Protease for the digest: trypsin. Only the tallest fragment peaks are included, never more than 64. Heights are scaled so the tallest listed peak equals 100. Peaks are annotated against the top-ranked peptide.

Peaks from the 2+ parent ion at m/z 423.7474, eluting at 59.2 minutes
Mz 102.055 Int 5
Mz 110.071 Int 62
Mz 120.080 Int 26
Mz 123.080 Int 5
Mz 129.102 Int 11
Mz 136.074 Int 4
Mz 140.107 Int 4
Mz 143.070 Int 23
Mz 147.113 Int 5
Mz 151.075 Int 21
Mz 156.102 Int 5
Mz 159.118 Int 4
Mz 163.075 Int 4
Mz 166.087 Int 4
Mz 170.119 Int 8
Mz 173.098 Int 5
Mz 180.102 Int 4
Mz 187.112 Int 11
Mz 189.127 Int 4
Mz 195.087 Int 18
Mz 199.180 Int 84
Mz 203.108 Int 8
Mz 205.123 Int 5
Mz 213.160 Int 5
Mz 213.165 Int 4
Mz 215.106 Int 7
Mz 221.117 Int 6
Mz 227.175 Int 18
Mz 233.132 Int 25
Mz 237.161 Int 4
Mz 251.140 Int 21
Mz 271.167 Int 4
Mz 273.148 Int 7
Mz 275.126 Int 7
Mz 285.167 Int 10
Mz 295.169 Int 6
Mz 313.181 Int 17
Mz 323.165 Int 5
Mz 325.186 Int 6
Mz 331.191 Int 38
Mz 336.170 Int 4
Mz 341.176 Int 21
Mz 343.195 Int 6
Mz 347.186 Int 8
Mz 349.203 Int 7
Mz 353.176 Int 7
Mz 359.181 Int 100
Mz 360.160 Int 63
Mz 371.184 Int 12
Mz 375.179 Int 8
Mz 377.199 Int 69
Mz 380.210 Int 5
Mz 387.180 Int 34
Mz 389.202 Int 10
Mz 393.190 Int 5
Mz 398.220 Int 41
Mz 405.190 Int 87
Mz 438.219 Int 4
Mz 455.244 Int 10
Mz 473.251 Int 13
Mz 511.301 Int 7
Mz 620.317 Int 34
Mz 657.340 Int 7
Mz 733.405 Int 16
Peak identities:
166.087: y1
360.160: y3
473.251: y4
620.317: y5
733.405: y6
227.175: b2
199.180: a2
398.220: int FLH
511.301: int LFLH
110.071: imm. H
120.080: imm. F
First choice: LLFLHGF (prob. 95%)
PTMs: none; Precursor mass error: +0.3 ppm; Cleavages seen: 5 of 6; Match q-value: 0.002; Measured neutral mass: 845.480 Da; Termini: one end was not made by the enzyme; Order not fixed by the main ion series: H5-G6